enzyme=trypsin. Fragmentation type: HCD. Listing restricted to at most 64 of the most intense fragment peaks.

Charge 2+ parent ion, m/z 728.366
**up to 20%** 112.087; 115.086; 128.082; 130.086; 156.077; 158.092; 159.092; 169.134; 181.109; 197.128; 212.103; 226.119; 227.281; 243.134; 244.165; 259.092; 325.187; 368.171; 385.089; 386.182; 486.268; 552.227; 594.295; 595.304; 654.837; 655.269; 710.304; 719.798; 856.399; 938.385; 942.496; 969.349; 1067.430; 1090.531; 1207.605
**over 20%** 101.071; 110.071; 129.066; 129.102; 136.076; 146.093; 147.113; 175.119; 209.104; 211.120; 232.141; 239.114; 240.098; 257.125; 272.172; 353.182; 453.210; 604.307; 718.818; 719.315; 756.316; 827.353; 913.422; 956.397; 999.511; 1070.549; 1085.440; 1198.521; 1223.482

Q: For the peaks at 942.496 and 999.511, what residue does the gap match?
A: The gap comes to 57.015. The residue that fits is glycine (G), residue mass 57.021.

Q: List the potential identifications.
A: FTHAGSYTTTITR 99%

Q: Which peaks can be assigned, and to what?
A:
ion	m/z
imm. H	110.071
imm. R-17	112.087
imm. Y	136.076
y1-17	158.092
y1	175.119
b3-18	368.171
b3	386.182
y11-18(2+)	595.304
y11(2+)	604.307
y12(2+)	654.837
y8	942.496
y9	999.511
y10	1070.549
y11	1207.605

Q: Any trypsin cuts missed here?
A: No missed sites.